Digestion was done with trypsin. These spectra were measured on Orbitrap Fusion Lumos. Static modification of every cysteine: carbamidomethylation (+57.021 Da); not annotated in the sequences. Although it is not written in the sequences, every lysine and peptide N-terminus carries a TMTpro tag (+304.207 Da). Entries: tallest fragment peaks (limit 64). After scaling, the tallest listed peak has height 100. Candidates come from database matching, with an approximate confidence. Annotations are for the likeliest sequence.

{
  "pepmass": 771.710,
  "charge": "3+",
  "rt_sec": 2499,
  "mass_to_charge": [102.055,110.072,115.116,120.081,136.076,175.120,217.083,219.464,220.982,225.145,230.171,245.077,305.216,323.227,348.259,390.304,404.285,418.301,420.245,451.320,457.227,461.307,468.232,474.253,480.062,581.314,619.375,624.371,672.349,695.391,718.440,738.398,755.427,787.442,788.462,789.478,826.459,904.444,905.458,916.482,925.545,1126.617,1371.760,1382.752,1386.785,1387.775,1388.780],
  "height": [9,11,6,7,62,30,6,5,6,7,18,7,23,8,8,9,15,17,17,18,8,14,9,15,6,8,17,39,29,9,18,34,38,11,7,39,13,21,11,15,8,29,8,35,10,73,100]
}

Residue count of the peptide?
17 residues in total.

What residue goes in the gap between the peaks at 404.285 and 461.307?
The gap amounts to 57.022; the matching residue is glycine (G) at residue mass 57.021.

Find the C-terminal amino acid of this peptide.
Arginine, R.

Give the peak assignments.
y1 175.120
y4 474.253
y6 672.349
y8 904.444
b1 404.285
b2 461.307
b3 624.371
b4 787.442
b5 916.482
y4-NH3 457.227
immonium E 102.055
immonium Y 136.076
intact tag 305.216

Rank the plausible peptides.
VGYYETDNYTMPTPAMR
Confidence: highly likely
Also possible: none in contention
Probable co-eluting peptide: LSNVAPPCILR (2+), giving b3 619.375, y6 755.427, b5 789.478, y10 1126.617